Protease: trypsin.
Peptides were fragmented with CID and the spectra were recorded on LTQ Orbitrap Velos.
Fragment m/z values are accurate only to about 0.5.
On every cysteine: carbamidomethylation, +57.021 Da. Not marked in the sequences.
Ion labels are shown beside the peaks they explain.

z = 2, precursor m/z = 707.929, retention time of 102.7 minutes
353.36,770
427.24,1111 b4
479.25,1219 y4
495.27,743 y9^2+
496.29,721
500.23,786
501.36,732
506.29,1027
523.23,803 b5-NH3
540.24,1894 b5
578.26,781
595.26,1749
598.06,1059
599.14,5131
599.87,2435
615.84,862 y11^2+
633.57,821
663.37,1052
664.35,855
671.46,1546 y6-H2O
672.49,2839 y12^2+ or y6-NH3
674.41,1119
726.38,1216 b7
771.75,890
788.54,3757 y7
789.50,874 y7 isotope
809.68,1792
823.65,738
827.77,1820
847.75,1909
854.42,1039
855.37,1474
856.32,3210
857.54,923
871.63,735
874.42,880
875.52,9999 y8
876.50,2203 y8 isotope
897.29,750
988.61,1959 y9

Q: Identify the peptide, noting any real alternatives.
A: ALNQLSVPLGQLR[Label:13C(6)] (confident, 99%)

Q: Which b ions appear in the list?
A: b4, b5 and b7.

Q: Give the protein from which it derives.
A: Conserved oligomeric Golgi complex subunit 2 (COG2, Q14746), residues 84 to 96.